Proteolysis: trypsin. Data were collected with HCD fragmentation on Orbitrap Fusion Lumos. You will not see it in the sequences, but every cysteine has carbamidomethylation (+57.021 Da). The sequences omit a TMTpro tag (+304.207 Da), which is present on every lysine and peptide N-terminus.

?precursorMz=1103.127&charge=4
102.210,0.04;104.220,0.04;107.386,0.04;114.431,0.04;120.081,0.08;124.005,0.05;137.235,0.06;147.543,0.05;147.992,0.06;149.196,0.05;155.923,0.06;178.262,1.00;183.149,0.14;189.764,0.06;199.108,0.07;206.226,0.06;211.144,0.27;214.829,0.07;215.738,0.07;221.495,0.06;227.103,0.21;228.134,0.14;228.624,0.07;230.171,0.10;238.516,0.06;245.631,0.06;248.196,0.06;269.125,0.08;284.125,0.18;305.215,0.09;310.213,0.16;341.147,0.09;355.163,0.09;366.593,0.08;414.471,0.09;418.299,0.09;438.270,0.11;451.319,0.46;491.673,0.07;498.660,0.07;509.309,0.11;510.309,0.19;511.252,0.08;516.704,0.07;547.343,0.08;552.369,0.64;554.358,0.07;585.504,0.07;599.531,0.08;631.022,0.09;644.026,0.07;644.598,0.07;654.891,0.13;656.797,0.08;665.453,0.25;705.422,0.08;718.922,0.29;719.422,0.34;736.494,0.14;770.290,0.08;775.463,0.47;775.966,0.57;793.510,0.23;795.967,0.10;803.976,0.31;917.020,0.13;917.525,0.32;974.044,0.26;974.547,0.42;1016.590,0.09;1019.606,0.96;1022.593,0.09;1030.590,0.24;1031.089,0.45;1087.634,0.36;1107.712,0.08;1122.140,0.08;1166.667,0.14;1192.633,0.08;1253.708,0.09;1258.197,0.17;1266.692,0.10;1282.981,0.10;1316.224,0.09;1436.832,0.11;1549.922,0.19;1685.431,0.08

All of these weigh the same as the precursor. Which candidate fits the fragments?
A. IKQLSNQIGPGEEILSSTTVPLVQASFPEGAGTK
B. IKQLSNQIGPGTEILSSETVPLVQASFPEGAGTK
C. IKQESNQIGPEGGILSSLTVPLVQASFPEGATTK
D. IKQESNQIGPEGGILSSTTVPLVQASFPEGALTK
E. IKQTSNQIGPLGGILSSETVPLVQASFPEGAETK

IKQESNQIGPEGGILSSTTVPLVQASFPEGALTK (D). A count of matched b and y ions gives 3 for A, 3 for B, 14 for C, 21 for D and 3 for E.

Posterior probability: 99%
Marked peaks:
1019.61  y7
552.37  y2
775.97  b8(2+) isotope
775.46  b8(2+)
451.32  y1
1031.09  b14(2+) isotope
974.55  b13(2+) isotope
719.42  b7(2+) isotope
803.98  b9(2+)
718.92  b7(2+)
211.14  internal PL
974.04  b13(2+)
665.45  y3
1030.59  b14(2+)
793.51  y5
227.10  internal PE
510.31  y7(2+)
1549.92  b8
284.13  internal GPE
310.21  internal VPL
736.49  y4
1166.67  y8
183.15  internal PL-28
228.13  internal VQ
917.02  b11(2+)
654.89  b6(2+)
1436.83  b7
509.31  internal PLVQA
438.27  internal PLVQ
1266.69  b19-17(2+)
305.22  cleaved tag
341.15  internal GPEG
1316.22  b20-17(2+)
418.30  b1
1253.71  y9
355.16  internal PEGA
1122.14  b16-17(2+)
120.08  imm F
1107.71  b4
199.11  internal PE-28
554.36  b4(2+)